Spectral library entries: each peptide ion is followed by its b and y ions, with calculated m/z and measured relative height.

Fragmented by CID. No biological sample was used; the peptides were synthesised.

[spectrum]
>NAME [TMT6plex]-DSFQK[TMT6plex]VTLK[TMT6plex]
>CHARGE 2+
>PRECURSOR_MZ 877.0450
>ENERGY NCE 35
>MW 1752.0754
      M/Z intensity assignment
   345.20         4        b1
   376.28        12        y1
   432.23         2        b2
   489.36         5        y2
   523.87         2      y5++
   532.81         2      b5++
   587.90         5      y6++
   590.41         9        y3
   632.87         2      b7++
   661.43         2      y7++
   689.48        12        y4
   704.95       100      y8++
   707.36         1        b4
  1046.73         4        y5
  1064.61         6        b5
  1163.68         8        b6
  1174.79         4        y6
  1264.73         5        b7
  1321.86         2        y7
  1377.81        10        b8
  1408.89         3        y8

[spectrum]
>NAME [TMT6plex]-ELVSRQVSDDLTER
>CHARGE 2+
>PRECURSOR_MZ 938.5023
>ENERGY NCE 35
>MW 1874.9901
      M/Z intensity assignment
   304.16         1        y2
   359.21         5        b1
   405.21         2        y3
   472.30         7        b2
   518.29        67        y4
   571.37         8        b3
   622.35         9      b9++
   633.32        83        y5
   658.40         4        b4
   679.86        20     b10++
   702.86         2     y12++
   736.40         5     b11++
   748.35         3        y6
   759.40        43     y13++
   786.93         3     b12++
   814.50         9        b5
   835.38         4        y7
   851.45        23     b13++
   942.56         1        b6
  1041.63         4        b7
  1062.51         6        y9
  1128.66         3        b8
  1243.68       100        b9
  1358.71        70       b10
  1471.80         3       b11
  1572.84         2       b12
  1701.89        16       b13

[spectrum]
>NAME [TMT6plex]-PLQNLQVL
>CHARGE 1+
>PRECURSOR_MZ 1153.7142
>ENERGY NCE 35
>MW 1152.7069
      M/Z intensity assignment
   440.31         6        b2
   472.31         2        y4
   568.37        13        b3
   682.41        31        b4
   795.49        33        b5
   923.55        87        b6
  1022.62       100        b7

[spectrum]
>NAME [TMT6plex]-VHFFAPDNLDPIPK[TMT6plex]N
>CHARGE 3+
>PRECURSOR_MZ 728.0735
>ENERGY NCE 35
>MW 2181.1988
      M/Z intensity assignment
   294.19         4      y3++
   329.24         2        b1
   399.26         7      y5++
   416.24         2      b5++
   456.77         3      y6++
   464.77         2      b6++
   466.30         2        b2
   490.32         3        y2
   513.31         1      y7++
   522.28         3      b7++
   570.33         5      y8++
   579.30        10      b8++
   587.37        46        y3
   613.37         8        b3
   627.85         4      y9++
   635.84        38      b9++
   676.37        16     y10++
   693.36       100     b10++
   700.46        20        y4
   711.89        12     y11++
   741.88        14     b11++
   760.43         5        b4
   785.43         2     y12++
   797.51        43        y5
   798.42        57     b12++
   831.47        19        b5
   846.95         2     b13++
   912.54        18        y6
   928.52         1        b6
  1025.62         2        y7
  1043.55         2        b7
  1139.66         1        y8
  1270.68         2        b9
  1385.71         7       b10